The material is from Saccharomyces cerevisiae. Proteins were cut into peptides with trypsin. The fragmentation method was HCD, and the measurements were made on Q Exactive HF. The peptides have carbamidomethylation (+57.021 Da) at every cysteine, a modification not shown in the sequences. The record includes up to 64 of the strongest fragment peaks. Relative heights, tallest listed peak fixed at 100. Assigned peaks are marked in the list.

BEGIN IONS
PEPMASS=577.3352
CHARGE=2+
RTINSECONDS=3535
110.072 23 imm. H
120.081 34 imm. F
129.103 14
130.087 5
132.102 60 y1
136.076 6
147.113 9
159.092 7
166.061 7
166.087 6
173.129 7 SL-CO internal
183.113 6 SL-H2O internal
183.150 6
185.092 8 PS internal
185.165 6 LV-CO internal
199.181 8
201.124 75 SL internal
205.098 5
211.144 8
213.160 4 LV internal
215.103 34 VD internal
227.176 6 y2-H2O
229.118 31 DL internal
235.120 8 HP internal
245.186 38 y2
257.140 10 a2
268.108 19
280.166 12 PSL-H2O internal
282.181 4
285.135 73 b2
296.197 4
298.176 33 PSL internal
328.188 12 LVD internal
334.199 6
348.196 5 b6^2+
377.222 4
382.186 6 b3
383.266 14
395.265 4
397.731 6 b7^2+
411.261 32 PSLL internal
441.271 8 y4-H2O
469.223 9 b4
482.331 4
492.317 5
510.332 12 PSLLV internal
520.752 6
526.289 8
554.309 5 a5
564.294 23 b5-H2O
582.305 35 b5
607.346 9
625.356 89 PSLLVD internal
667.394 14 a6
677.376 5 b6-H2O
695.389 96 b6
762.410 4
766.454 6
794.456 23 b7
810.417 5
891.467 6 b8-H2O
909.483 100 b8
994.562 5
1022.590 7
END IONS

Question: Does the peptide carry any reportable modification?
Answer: No modification to report.

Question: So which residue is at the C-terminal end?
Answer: Leucine or isoleucine, i.e. L/I.

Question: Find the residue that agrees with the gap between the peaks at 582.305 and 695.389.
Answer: With a residue mass of 113.084, leucine or isoleucine (L/I) matches the gap of 113.084.

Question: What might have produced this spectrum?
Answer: FHPSLLVDLL
ID confidence: very strong, 99%

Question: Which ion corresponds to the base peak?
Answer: m/z 909.483: b8, the first 8 residues (FHPSLLVD), charge 1+.

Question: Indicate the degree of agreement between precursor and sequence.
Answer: The m/z calculates to 577.3344, so the error is +1.3 ppm.

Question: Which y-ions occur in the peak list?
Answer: y1 and y2.